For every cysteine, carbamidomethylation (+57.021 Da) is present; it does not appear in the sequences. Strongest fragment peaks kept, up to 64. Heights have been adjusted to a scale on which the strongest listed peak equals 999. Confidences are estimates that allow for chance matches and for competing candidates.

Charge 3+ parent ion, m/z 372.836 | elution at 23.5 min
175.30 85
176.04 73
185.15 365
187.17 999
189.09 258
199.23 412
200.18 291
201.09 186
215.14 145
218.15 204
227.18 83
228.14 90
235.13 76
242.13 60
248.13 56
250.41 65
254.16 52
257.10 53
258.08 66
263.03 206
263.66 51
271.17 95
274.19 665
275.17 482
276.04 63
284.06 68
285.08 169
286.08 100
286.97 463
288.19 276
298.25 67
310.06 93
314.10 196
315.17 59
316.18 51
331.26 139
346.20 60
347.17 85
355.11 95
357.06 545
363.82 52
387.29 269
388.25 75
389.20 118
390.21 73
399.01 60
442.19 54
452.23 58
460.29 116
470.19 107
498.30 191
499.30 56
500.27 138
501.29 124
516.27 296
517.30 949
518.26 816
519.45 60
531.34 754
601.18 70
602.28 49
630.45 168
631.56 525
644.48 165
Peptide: DGHCMEVIR
Conf.: 0.99
Modified residues: only the fixed ones
Elemental formula: C44H73N15O15S2
Share of listed intensity explained: 8%
Bonds covered: 5 of 8
From protein: Zinc-regulated GTPase metalloprotein activator 1 (Zng1, Q8VEH6)
Position in protein: 304-312
Taxon: Mus musculus
Interpreted peaks:
175.30 85 = y1
176.04 73 = unassigned
185.15 365 = unassigned
187.17 999 = unassigned
189.09 258 = unassigned
199.23 412 = unassigned
200.18 291 = unassigned
201.09 186 = unassigned
215.14 145 = unassigned
218.15 204 = unassigned
227.18 83 = unassigned
228.14 90 = unassigned
235.13 76 = unassigned
242.13 60 = unassigned
248.13 56 = unassigned
250.41 65 = unassigned
254.16 52 = unassigned
257.10 53 = unassigned
258.08 66 = unassigned
263.03 206 = unassigned
263.66 51 = unassigned
271.17 95 = y2-NH3
274.19 665 = unassigned
275.17 482 = unassigned
276.04 63 = unassigned
284.06 68 = unassigned
285.08 169 = unassigned
286.08 100 = unassigned
286.97 463 = unassigned
288.19 276 = unassigned
298.25 67 = unassigned
310.06 93 = b3
314.10 196 = unassigned
315.17 59 = unassigned
316.18 51 = unassigned
331.26 139 = unassigned
346.20 60 = unassigned
347.17 85 = unassigned
355.11 95 = unassigned
357.06 545 = unassigned
363.82 52 = unassigned
387.29 269 = y3
388.25 75 = y3 13C
389.20 118 = unassigned
390.21 73 = unassigned
399.01 60 = unassigned
442.19 54 = unassigned
452.23 58 = unassigned
460.29 116 = unassigned
470.19 107 = b4
498.30 191 = unassigned
499.30 56 = unassigned
500.27 138 = unassigned
501.29 124 = unassigned
516.27 296 = y4
517.30 949 = unassigned
518.26 816 = unassigned
519.45 60 = unassigned
531.34 754 = unassigned
601.18 70 = b5
602.28 49 = unassigned
630.45 168 = unassigned
631.56 525 = unassigned
644.48 165 = unassigned

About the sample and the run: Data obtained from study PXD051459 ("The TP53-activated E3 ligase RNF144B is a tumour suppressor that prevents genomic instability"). Species: Mus musculus. The sample: material: oncogene-expressing (E1A, HRas G12V) mouse embryonic fibroblasts; genotype: Rnf144b knockdown (shRNA); medium: DMEM with 10% FBS. Digestion of the proteins employed trypsin. Spectra from Orbitrap Eclipse, fragmentation method HCD. The fragment scans are low resolution (about ±0.5 m/z).